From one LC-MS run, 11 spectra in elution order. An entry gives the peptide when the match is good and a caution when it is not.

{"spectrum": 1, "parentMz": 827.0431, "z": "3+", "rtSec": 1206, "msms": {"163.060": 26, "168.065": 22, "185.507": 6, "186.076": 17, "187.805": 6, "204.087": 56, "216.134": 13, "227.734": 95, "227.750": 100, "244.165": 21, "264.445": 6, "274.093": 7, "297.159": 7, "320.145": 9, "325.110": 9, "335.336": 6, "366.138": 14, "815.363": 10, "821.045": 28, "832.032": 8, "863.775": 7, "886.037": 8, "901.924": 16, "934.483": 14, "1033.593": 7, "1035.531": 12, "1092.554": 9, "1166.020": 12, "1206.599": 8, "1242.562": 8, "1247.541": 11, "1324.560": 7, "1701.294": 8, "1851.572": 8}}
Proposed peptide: SKSPADSGNDQDANGTSSSQLSTPK
Probability: 0.90
Formula: C97H159N31O45; Error: -1.3 ppm; Share of listed intensity explained: 17%; Precursor neutral mass: 2478.107 Da; Order taken from the database: S1-K2, S3-A13, S17-T23, P24-K25
Marked peaks:
b2	216.134
y2	244.165
precursor-18^3+	821.045
y9	934.483
y10	1035.531
y11	1092.554
y12	1206.599

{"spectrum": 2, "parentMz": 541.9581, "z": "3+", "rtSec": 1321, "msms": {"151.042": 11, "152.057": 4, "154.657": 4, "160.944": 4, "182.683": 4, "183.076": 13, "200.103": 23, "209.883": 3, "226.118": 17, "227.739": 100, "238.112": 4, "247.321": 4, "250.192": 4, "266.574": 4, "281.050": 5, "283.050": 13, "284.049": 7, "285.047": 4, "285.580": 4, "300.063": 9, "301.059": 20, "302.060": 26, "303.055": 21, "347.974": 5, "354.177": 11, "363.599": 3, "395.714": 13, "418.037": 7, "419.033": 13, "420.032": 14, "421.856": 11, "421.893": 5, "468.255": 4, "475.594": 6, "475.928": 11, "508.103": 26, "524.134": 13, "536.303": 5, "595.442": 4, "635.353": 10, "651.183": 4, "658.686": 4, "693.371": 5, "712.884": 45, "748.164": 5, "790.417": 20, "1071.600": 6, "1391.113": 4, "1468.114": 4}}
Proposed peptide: AQPQQPLAPPQPSHK
Probability: 0.90
Formula: C72H114N22O21; Error: -0.3 ppm; Share of listed intensity explained: 31%; Precursor neutral mass: 1622.852 Da; Order taken from the database: A1-Q2, P3-Q5, P6-A8, P10-Q11, P12-K15
Marked peaks:
b2-17	183.076
b2	200.103
y4-17^2+	226.118
y3-17	354.177
y7^2+	395.714
y4	468.255
y13^3+	475.594
y10^2+	536.303
int PQQPLA	635.353
y6	693.371
y13^2+	712.884
y7	790.417
y10	1071.600

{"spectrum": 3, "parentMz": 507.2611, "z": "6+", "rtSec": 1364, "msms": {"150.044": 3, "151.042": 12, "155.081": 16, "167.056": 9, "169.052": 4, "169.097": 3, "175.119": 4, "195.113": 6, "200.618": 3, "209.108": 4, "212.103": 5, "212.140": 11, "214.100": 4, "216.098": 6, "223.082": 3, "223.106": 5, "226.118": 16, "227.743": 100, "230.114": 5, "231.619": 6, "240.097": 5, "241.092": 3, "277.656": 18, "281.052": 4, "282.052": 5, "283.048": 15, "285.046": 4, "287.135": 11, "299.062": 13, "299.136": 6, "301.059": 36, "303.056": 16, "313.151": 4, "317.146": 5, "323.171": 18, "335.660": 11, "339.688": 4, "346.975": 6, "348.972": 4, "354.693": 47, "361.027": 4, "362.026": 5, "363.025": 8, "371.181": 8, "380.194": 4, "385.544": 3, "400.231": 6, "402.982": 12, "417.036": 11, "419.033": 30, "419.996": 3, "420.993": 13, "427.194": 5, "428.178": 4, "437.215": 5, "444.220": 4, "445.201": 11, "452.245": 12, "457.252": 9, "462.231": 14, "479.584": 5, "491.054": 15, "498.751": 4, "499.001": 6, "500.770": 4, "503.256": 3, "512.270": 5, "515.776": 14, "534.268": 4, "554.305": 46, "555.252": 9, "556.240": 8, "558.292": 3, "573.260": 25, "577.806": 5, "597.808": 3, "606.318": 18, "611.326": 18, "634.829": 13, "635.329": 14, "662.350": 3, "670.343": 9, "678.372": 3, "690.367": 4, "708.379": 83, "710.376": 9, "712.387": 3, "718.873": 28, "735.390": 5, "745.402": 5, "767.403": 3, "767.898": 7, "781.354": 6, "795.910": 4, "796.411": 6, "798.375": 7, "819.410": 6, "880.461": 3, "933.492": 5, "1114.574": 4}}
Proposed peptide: QTSQQPAGPPAQQRPPPQGGPPQPGPGPQR
Probability: 0.90
Formula: C130H204N44O41; Error: -0.0 ppm; Share of listed intensity explained: 38%; Precursor neutral mass: 3037.523 Da; Order taken from the database: Q1-T2, P6-G8, P9-G20, P22-Q23, P28-Q29
Marked peaks:
y1	175.119
y3^2+	200.618
b2-18	212.103
int PAG	226.118
b2	230.114
y5^2+	277.656
b3-18	299.136
b3	317.146
int PPQ	323.171
y7^2+	354.693
int PPQG	380.194
y3	400.231
b4-18	427.194
b4-17	428.178
int PPQGG	437.215
b4	445.201
y4	457.252
y10^2+	515.776
int PPPQGG	534.268
y5	554.305
b5-18	555.252
b5-17	556.240
b5	573.260
y6	611.326
int PPAQQR	678.372
y7	708.379
b8-17	781.354
b8	798.375
y8-17	819.410
y9	933.492

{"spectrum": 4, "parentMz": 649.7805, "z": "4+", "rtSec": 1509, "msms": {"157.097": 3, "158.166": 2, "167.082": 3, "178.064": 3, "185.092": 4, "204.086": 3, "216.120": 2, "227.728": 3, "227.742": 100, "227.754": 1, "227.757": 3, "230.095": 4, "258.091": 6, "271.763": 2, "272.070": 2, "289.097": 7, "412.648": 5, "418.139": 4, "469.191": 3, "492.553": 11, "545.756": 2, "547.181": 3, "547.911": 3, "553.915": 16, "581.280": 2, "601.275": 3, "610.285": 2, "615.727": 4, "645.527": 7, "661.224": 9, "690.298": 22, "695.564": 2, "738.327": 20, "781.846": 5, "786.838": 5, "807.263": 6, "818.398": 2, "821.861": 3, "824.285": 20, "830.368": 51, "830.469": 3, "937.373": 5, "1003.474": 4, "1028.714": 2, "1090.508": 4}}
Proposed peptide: C[Carbamidomethyl]QEENYLPSPC[Carbamidomethyl]QSGQKPC[Carbamidomethyl]GSGGR
Probability: 0.99
Formula: C103H162N34O39S3; Error: +1.1 ppm; Share of listed intensity explained: 60%; Precursor neutral mass: 2595.093 Da; Order taken from the database: C1-Q2, P10-Q12, G14-Q15, P17-R23
Marked peaks:
int PS-28	157.097
int PS-18	167.082
int PS	185.092
int PC[Carbamidomethyl]-28	230.095
int PC[Carbamidomethyl]	258.091
b2-17	272.070
b2	289.097
b3	418.139
y14^3+	492.553
y11^2+	545.756
b4	547.181
y16^3+	553.915
y12-17^2+	601.275
precursor-17^4+	645.527
b5	661.224
y7	690.298
y14^2+	738.327
y15^2+	781.846
b6-17	807.263
y8	818.398
y16-17^2+	821.861
b6	824.285
y16^2+	830.368
b7	937.373
y10	1003.474
y11	1090.508

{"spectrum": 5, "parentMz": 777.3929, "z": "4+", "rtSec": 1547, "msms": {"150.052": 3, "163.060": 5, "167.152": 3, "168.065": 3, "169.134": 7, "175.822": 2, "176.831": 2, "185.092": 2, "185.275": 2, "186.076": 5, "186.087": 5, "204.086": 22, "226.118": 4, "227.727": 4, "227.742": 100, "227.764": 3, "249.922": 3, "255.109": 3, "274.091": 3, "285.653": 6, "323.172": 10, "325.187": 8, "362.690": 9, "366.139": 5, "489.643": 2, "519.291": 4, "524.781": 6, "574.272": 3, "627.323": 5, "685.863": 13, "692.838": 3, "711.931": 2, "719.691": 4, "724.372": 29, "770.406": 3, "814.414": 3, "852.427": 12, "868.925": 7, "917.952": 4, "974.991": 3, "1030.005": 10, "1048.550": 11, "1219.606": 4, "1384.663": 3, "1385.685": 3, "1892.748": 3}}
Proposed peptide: ANSVQASRPAPASM[Oxidation]PSPAPPQPVQPGPPGGSR
Probability: 0.90
Formula: C132H212N42O43S; Error: +0.3 ppm; Share of listed intensity explained: 43%; Precursor neutral mass: 3105.542 Da; Order taken from the database: A1-N2, S3-R8, P9-M14, P15-A18, P19-Q21, P22-V23, P27-R32
Marked peaks:
b2	186.087
b3-18	255.109
y6^2+	285.653
int PPQ	323.172
int QPV	325.187
y8^2+	362.690
int PPQPV	519.291
y11^2+	524.781
y7	627.323
y14^2+	685.863
b14^2+	692.838
y8	724.372
b8	814.414
y9	852.427
b18^2+	868.925
b21^2+	1030.005
y11	1048.550
b13-18	1219.606
b14	1384.663
b29-18^2+	1385.685

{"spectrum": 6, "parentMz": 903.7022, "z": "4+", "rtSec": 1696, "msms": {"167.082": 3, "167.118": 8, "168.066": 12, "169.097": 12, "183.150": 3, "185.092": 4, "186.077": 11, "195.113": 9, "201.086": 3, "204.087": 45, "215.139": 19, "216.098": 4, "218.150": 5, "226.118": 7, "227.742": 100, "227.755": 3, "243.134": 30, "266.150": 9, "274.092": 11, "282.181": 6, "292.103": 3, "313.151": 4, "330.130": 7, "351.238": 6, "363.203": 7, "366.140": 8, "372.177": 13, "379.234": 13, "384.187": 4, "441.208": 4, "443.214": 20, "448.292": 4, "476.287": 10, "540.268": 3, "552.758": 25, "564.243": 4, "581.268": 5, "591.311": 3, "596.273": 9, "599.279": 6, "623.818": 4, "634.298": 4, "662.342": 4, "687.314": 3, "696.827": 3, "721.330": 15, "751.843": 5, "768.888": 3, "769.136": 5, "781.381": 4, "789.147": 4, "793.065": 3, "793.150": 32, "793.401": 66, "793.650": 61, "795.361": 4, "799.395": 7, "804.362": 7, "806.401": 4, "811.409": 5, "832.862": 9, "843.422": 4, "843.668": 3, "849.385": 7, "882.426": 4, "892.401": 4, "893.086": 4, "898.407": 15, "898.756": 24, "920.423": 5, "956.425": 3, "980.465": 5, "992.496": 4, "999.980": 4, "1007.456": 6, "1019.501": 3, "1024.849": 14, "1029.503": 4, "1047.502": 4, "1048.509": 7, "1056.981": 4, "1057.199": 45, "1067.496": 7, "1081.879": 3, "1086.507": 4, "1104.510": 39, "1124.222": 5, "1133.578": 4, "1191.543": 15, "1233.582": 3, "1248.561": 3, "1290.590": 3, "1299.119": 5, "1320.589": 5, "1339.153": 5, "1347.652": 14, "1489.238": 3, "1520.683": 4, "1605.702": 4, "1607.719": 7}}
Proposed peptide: LEEAPPPALPPPPRPVPDKDTSNESSSGSATQNTK
Probability: 0.90
Formula: C154H247N43O57; Error: +1.3 ppm; Share of listed intensity explained: 24%; Precursor neutral mass: 3610.780 Da; Order taken from the database: L1-E2, P7-L9, P11-D18, K19-E24, G28-S29, T31-K35
Marked peaks:
a2	215.139
b2	243.134
int APP	266.150
int PAL	282.181
int EEA	330.130
int APPP	363.203
b3	372.177
int PPAL	379.234
b4	443.214
int PPPAL	476.287
b5	540.268
y17^3+	581.268
y5	591.311
y6	662.342
y8	806.401
y10	980.465
y29^3+	992.496
y30^3+	1024.849
y31^3+	1057.199
y11	1067.496
y25^2+	1299.119
y26^2+	1347.652
Probably mixed in: QSPQSASLTFGEGTESPSAQSC[Carbamidomethyl]QQAK, charge 3, m/z 904.41; its peaks: b2 216.098, y2 218.150, b3 313.151, b4 441.208, b6 599.279, y5 634.298, y6 721.330, b8 799.395, y7 849.385, y8 920.423, y9 1007.456, y10 1104.510, y11 1191.543, b12 1233.582, b13 1290.590, y12 1320.589, b15 1520.683, b16 1607.719

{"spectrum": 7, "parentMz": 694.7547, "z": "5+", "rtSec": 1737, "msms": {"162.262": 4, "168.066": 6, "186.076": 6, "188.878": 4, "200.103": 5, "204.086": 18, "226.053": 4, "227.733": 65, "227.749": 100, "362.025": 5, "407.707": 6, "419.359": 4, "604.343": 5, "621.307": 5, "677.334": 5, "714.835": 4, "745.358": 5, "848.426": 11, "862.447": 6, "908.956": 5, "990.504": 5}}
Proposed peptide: QAAAAATQTIAASQNAAISNKNPSAQQQLVQSC[Carbamidomethyl]K
Probability: 0.60
Competing matches: none of these (0.40)
Precursor neutral mass: 3468.737 Da
Marked peaks:
b2	200.103
y5	621.307
y24^3+	848.426
y7	862.447
y16^2+	908.956
y8	990.504

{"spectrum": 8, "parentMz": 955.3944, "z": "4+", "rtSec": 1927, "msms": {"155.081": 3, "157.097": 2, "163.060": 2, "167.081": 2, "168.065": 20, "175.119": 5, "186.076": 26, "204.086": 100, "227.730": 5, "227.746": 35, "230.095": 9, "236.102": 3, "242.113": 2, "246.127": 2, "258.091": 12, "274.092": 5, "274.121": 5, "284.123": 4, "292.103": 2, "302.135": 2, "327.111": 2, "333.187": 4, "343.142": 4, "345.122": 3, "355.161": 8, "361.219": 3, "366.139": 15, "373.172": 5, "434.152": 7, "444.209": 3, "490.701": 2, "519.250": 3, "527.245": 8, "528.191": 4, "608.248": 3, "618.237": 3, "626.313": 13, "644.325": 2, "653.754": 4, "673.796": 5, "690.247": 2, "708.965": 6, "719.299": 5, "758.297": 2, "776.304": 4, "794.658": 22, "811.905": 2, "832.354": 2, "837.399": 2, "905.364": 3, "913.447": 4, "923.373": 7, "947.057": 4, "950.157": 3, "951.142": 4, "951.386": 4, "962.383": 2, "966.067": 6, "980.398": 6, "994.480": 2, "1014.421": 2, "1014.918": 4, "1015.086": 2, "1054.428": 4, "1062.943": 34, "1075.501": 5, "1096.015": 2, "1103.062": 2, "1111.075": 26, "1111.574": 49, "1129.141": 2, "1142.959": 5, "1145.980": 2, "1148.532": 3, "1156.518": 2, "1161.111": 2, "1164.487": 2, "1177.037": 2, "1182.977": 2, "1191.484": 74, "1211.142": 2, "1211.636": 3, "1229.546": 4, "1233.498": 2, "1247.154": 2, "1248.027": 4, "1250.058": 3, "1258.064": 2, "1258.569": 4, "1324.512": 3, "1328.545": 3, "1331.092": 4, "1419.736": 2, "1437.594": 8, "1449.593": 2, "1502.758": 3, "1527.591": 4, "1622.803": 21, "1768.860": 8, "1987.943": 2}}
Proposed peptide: LC[Carbamidomethyl]C[Carbamidomethyl]PSGTFGPSC[Carbamidomethyl]LPC[Carbamidomethyl]PGGTERPC[Carbamidomethyl]GGYGQC[Carbamidomethyl]EGEGTR
Probability: 0.90
Formula: C153H236N48O55S6; Error: +0.4 ppm; Share of listed intensity explained: 35%; Precursor neutral mass: 3817.548 Da; Order taken from the database: L1-C2, P4-S5, G6-T7, P10-S11, G17-R21, P22-E30, G31-E32, G33-T34
Marked peaks:
y1	175.119
int PSG	242.113
a2	246.127
b2	274.121
int C[Carbamidomethyl]PS-18	327.111
y3	333.187
int C[Carbamidomethyl]PS	345.122
b3	434.152
y5	519.250
b5	618.237
y20^3+	708.965
b7-18	758.297
b7	776.304
y22^3+	794.658
y23^3+	832.354
b8-18	905.364
b8	923.373
y26^3+	947.057
precursor-17^4+	951.142
precursor-17^4+ iso1	951.386
b9-18	962.383
y27^3+	966.067
b9	980.398
y19^2+	1014.421
y19^2+ iso1	1014.918
y28^3+	1015.086
y20-17^2+	1054.428
y20^2+	1062.943
y32^3+	1129.141
y21^2+	1142.959
b11	1164.487
y22-17^2+	1182.977
y22^2+	1191.484
y23^2+	1248.027
b12	1324.512
b13	1437.594
y14	1527.591

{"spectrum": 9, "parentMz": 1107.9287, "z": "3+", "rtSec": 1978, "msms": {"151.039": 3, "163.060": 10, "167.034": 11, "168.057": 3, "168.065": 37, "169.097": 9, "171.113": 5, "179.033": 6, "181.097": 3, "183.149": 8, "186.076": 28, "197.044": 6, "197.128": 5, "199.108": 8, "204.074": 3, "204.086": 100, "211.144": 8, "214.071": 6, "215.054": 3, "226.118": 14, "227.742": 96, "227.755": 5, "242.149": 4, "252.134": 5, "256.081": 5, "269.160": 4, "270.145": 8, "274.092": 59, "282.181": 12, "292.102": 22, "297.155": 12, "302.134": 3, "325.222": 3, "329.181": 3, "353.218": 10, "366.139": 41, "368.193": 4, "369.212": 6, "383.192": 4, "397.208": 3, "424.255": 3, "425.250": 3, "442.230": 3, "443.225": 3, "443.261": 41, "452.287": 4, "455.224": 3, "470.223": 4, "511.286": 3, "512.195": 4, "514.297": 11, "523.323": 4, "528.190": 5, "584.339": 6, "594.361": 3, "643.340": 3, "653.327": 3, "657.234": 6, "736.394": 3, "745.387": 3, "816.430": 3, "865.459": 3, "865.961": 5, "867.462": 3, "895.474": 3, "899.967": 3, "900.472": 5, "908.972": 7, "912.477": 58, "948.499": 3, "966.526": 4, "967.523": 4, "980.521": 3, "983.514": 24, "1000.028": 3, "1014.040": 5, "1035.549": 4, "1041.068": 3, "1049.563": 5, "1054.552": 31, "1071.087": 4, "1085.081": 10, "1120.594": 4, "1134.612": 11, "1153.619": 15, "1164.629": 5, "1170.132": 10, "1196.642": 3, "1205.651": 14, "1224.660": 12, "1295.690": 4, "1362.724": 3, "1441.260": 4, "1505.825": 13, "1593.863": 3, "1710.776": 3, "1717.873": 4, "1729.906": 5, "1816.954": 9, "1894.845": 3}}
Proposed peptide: VPATSKPSPTPTPTPAGAASPLAAVAAPATEAPQAK
Probability: 0.90
Formula: C147H241N39O48; Error: +0.8 ppm; Share of listed intensity explained: 43%; Precursor neutral mass: 3320.764 Da; Order taken from the database: V1-P2, A3-T4, S5-K6, P7-T10, P11-T12, P13-T14, P15-A19, P21-L22, P28-T30, P33-K36
Marked peaks:
b2	197.128
int PAG	226.118
int AAV	242.149
int PAT-18	252.134
int PAT	270.145
int PLA	282.181
int APQ	297.155
int ATE	302.134
y3-17	329.181
int PLAA	353.218
int APQA	368.193
b4	369.212
int PSPT	383.192
int PTPT	397.208
y4-18	425.250
y4	443.261
int PLAAV	452.287
int PAGAAS	455.224
int PATEA	470.223
y5	514.297
int PLAAVA	523.323
b6	584.339
y6	643.340
b19^2+	865.459
b19^2+ iso1	865.961
b20-18^2+	899.967
b20-18^2+ iso1	900.472
b20^2+	908.972
y9	912.477
b10	966.526
b10 iso1	967.523
y22^2+	980.521
y10	983.514
b22^2+	1014.040
b23^2+	1049.563
y11	1054.552
b24^2+	1085.081
b25^2+	1134.612
y12	1153.619
b12	1164.629
b26^2+	1170.132
b27-18^2+	1196.642
b27^2+	1205.651
y13	1224.660
y14	1295.690
b14	1362.724
y16	1505.825
b19	1729.906
b20	1816.954

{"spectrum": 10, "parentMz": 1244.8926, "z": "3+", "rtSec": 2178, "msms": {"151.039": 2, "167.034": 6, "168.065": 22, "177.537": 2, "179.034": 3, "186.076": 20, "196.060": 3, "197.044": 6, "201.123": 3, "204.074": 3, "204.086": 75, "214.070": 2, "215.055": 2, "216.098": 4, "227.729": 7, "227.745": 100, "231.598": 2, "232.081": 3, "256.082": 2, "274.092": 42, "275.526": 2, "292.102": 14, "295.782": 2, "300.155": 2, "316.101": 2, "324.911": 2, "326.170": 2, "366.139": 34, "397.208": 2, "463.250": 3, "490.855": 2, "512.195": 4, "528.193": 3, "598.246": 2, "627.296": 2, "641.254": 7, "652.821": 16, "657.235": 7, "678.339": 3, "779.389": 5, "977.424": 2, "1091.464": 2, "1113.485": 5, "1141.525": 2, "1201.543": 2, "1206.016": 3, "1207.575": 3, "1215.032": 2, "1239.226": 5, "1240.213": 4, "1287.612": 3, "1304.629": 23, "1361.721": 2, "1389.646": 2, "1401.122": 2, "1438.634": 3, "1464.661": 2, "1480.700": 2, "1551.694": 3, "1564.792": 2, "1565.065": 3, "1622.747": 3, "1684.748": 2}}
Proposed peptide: NTEKPGQDQDPIDALSEDLDSC[Carbamidomethyl]PPTTETSQNTTK
Probability: 0.90
Formula: C151H242N42O66S; Error: -0.9 ppm; Share of listed intensity explained: 18%; Precursor neutral mass: 3731.656 Da; Order taken from the database: N1-T2, E3-D10, P11-D13, A14-L15, S16-D18, L19-D20, P24-E27, S29-Q30, N31-K34
Marked peaks:
b2	216.098
y4	463.250
y12^2+	652.821
y6	678.339
y7	779.389
b18^2+	977.424
b10	1113.485
b22-18^2+	1206.016
y11	1207.575
b22^2+	1215.032
precursor-17^3+	1239.226
y12-17	1287.612
y12	1304.629
b13	1438.634
y13	1464.661
y14	1551.694
b15	1622.747

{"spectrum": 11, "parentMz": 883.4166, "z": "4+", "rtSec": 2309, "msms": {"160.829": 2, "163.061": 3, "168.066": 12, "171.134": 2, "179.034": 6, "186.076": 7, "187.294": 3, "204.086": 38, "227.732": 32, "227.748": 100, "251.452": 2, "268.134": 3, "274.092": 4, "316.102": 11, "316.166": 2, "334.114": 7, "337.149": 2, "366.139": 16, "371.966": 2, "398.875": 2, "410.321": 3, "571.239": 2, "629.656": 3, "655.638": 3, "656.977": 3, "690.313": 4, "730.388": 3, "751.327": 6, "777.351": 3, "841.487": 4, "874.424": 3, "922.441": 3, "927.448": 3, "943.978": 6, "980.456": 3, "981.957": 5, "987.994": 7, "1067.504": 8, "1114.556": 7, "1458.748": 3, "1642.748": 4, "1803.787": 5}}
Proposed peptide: SGSEYNLPAFMSLC[Carbamidomethyl]SPTETPSGSSTTPSSGRPLK
Probability: 0.60
Competing matches: none of these (0.40)
Precursor neutral mass: 3529.637 Da
Marked peaks:
y19^3+	629.656
b7	751.327
y8	841.487
y27^3+	927.448
y19^2+	943.978
y21^2+	1067.504
y15	1458.748

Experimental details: Cleavage enzyme: trypsin. Fragmentation used: HCD.